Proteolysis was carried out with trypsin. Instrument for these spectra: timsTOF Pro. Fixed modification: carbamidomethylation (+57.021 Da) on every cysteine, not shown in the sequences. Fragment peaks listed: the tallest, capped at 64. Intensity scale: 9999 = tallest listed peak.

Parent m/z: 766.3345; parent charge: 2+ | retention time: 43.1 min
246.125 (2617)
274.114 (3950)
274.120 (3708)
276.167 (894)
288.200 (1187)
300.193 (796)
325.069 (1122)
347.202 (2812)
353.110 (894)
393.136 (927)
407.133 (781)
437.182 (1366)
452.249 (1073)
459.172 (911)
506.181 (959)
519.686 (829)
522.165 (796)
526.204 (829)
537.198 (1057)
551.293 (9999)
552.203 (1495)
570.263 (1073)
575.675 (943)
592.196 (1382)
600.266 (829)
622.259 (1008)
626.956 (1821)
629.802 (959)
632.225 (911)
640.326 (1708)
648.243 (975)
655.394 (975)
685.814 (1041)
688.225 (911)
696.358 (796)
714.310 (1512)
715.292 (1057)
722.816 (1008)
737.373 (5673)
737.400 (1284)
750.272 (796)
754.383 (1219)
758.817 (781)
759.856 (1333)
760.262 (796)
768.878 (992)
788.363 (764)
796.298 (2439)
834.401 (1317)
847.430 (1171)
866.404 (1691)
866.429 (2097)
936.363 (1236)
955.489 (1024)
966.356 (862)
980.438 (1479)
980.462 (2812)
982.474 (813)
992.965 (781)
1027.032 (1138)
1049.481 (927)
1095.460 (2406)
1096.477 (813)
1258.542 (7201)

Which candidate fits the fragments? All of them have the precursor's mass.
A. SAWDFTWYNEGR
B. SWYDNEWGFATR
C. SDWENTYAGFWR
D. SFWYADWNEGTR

B. How many b and y ions does each candidate match? 1 for A, 11 for B, 2 for C and 2 for D.

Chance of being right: 0.99
Peak identities:
246.125 → a2
274.120 → b2
276.167 → y2
347.202 → y3
437.182 → b3
551.293 → y5
552.203 → b4
648.243 → b5-H2O
714.310 → y11-NH3²⁺
722.816 → y11²⁺
737.373 → y6
866.404 → y7
980.462 → y8
1258.542 → y10